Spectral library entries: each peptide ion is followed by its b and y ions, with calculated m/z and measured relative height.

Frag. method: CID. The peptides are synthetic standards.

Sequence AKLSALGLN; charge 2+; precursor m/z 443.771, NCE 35
```text
1. 754.482[909] b(8)
2. 687.404[649] y(7)
3. 641.398[120] b(7)
4. 584.377[999] b(6)
5. 574.320[160] y(6)
6. 487.287[250] y(5)
7. 471.293[360] b(5)
8. 416.250[350] y(4)
9. 408.253[40] y(8)^2
10. 400.255[270] b(4)
11. 377.745[60] b(8)^2
12. 321.203[20] b(7)^2
13. 313.223[90] b(3)
14. 303.166[539] y(3)
15. 246.145[80] y(2)
16. 200.139[280] b(2)
17. 133.061[310] y(1)
```

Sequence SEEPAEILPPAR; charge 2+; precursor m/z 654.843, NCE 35
```text
1. 1134.568[10] b(11)
2. 1092.605[30] y(10)
3. 966.478[20] b(9)
4. 963.562[260] y(9)
5. 869.425[749] b(8)
6. 866.509[10] y(8)
7. 795.472[40] y(7)
8. 756.341[170] b(7)
9. 666.430[110] y(6)
10. 643.257[80] b(6)
11. 553.346[220] y(5)
12. 546.806[120] y(10)^2
13. 514.214[20] b(5)
14. 482.285[230] y(9)^2
15. 440.262[999] y(4)
16. 346.124[50] b(3)
17. 343.209[20] y(3)
18. 217.082[30] b(2)
```

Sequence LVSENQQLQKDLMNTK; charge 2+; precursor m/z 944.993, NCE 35
```text
1. 1742.874[49] b(15)
2. 1641.827[97] b(14)
3. 1589.795[24] y(13)
4. 1527.784[97] b(13)
5. 1460.753[49] y(12)
6. 1396.743[122] b(12)
7. 1346.710[49] y(11)
8. 1283.659[268] b(11)
9. 1218.651[73] y(10)
10. 1168.632[73] b(10)
11. 1090.593[219] y(9)
12. 1040.537[122] b(9)
13. 977.508[146] y(8)
14. 912.479[999] b(8)
15. 888.451[195] y(15)^2
16. 871.941[171] b(15)^2
17. 849.450[244] y(7)
18. 838.917[634] y(14)^2
19. 821.417[49] b(14)^2
20. 799.394[219] b(7)
21. 795.401[171] y(13)^2
22. 764.395[171] b(13)^2
23. 730.880[366] y(12)^2
24. 721.355[219] y(6)
25. 698.875[49] b(12)^2
26. 671.336[49] b(6)
27. 642.333[49] b(11)^2
28. 609.829[49] y(10)^2
29. 606.328[366] y(5)
30. 584.820[73] b(10)^2
31. 545.800[49] y(9)^2
32. 543.277[73] b(5)
33. 493.244[122] y(4)
34. 489.258[24] y(8)^2
35. 429.234[24] b(4)
36. 362.203[97] y(3)
37. 300.192[24] b(3)
```

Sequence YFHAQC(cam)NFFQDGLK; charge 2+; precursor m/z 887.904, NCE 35
```text
1. 1628.695[40] b(13)
2. 1515.611[10] b(12)
3. 1464.669[30] y(12)
4. 1458.590[130] b(11)
5. 1343.563[50] b(10)
6. 1327.610[330] y(11)
7. 1256.573[230] y(10)
8. 1215.504[70] b(9)
9. 1128.514[230] y(9)
10. 1068.436[70] b(8)
11. 968.484[90] y(8)
12. 921.367[30] b(7)
13. 854.441[50] y(7)
14. 814.851[10] b(13)^2
15. 807.324[60] b(6)
16. 806.372[80] y(13)^2
17. 758.309[30] b(12)^2
18. 732.838[999] y(12)^2
19. 707.372[90] y(6)
20. 672.285[10] b(10)^2
21. 664.309[10] y(11)^2
22. 647.294[80] b(5)
23. 560.304[30] y(5)
24. 519.235[70] b(4)
25. 448.198[150] b(3)
26. 432.245[50] y(4)
27. 317.218[80] y(3)
```

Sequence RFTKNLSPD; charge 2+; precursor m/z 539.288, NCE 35
```text
1. 921.468[20] y(8)
2. 847.478[999] b(7)
3. 760.446[270] b(6)
4. 673.352[10] y(6)
5. 647.362[50] b(5)
6. 533.319[70] b(4)
7. 472.769[190] b(8)^2
8. 424.243[70] b(7)^2
9. 405.224[30] b(3)
10. 318.130[150] y(3)
11. 304.177[10] b(2)
12. 231.098[919] y(2)
```

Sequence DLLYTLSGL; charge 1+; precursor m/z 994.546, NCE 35
```text
1. 879.519[350] y(8)
2. 863.451[999] b(8)
3. 806.429[599] b(7)
4. 766.435[190] y(7)
5. 719.397[539] b(6)
6. 653.350[160] y(6)
7. 606.313[160] b(5)
8. 505.266[30] b(4)
9. 490.287[120] y(5)
10. 342.202[40] b(3)
```

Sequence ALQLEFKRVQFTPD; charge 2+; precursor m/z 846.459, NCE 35
```text
1. 1461.821[220] b(12)
2. 1379.732[100] y(11)
3. 1360.774[200] b(11)
4. 1266.648[180] y(10)
5. 1213.705[240] b(10)
6. 1137.605[310] y(9)
7. 1085.647[250] b(9)
8. 990.537[170] y(8)
9. 986.578[210] b(8)
10. 862.442[350] y(7)
11. 830.477[40] b(7)
12. 810.941[60] y(13)^2
13. 779.941[140] b(13)^2
14. 754.399[160] y(12)^2
15. 731.414[999] b(12)^2
16. 706.341[40] y(6)
17. 702.382[100] b(6)
18. 690.370[60] y(11)^2
19. 680.890[260] b(11)^2
20. 633.828[10] y(10)^2
21. 607.272[130] y(5)
22. 569.306[20] y(9)^2
23. 555.314[150] b(5)
24. 543.327[30] b(9)^2
25. 493.793[20] b(8)^2
26. 479.214[20] y(4)
27. 426.271[80] b(4)
28. 332.145[70] y(3)
29. 313.187[130] b(3)
```

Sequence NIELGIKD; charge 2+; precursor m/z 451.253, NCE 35
```text
1. 787.456[20] y(7)
2. 768.461[130] b(7)
3. 674.372[999] y(6)
4. 640.366[340] b(6)
5. 545.329[180] y(5)
6. 527.282[40] b(5)
7. 470.261[80] b(4)
8. 432.245[190] y(4)
9. 394.232[70] y(7)^2
10. 384.734[220] b(7)^2
11. 375.224[30] y(3)
12. 357.177[120] b(3)
13. 262.140[190] y(2)
14. 228.134[310] b(2)
15. 134.045[30] y(1)
```

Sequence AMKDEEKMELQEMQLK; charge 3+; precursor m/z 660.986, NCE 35
```text
1. 1205.554[34] b(10)
2. 1149.564[90] y(9)
3. 1092.470[67] b(9)
4. 1018.524[168] y(8)
5. 963.427[45] b(8)
6. 955.457[34] y(15)^2
7. 917.923[112] b(15)^2
8. 889.481[662] y(7)
9. 861.381[112] b(14)^2
10. 832.387[101] b(7)
11. 825.889[999] y(13)^2
12. 797.352[67] b(13)^2
13. 776.397[359] y(6)
14. 768.376[202] y(12)^2
15. 731.831[112] b(12)^2
16. 704.292[281] b(6)
17. 648.339[269] y(5)
18. 639.333[258] y(10)^2
19. 603.281[123] b(10)^2
20. 575.249[157] b(5)
21. 546.739[146] b(9)^2
22. 519.296[202] y(4)
23. 509.766[11] y(8)^2
24. 482.217[79] b(8)^2
25. 446.207[123] b(4)
26. 445.244[34] y(7)^2
27. 416.697[22] b(7)^2
28. 388.255[34] y(3)
29. 331.180[22] b(3)
30. 260.197[67] y(2)
31. 203.085[11] b(2)
```

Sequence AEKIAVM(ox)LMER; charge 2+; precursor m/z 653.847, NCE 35
```text
1. 1132.574[50] b(10)
2. 1106.606[30] y(9)
3. 1003.531[50] b(9)
4. 978.511[539] y(8)
5. 872.491[30] b(8)
6. 865.427[999] y(7)
7. 794.390[350] y(6)
8. 759.407[30] b(7)
9. 695.321[330] y(5)
10. 618.328[80] y(10)^2
11. 612.372[210] b(6)
12. 566.791[30] b(10)^2
13. 553.807[599] y(9)^2
14. 548.286[80] y(4)
15. 513.303[160] b(5)
16. 502.269[20] b(9)^2
17. 489.759[30] y(8)^2
18. 442.266[440] b(4)
19. 435.202[60] y(3)
20. 329.182[90] b(3)
21. 304.162[40] y(2)
22. 201.087[20] b(2)
```

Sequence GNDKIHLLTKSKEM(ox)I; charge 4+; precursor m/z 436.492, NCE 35
```text
1. 665.337[159] b(6)
2. 623.307[159] y(5)
3. 608.342[114] y(10)^2
4. 562.647[68] y(14)^3
5. 560.827[182] b(10)^2
6. 539.812[272] y(9)^2
7. 537.956[726] b(14)^3
8. 536.275[68] y(4)
9. 528.278[409] b(5)
10. 524.632[999] y(13)^3
11. 496.780[91] b(9)^2
12. 488.944[68] b(13)^3
13. 486.290[250] y(12)^3
14. 483.270[227] y(8)^2
15. 446.256[409] b(8)^2
16. 443.592[68] y(11)^3
17. 426.728[318] y(7)^2
18. 415.194[250] b(4)
19. 408.180[227] y(3)
20. 405.897[159] y(10)^3
21. 403.231[45] b(11)^3
22. 389.714[182] b(7)^2
23. 376.205[68] y(6)^2
24. 374.221[68] b(10)^3
25. 360.211[45] y(9)^3
26. 333.172[227] b(6)^2
27. 287.099[23] b(3)
28. 284.821[182] y(7)^3
29. 251.139[23] y(6)^3
30. 172.072[45] b(2)
31. 132.102[45] y(1)
```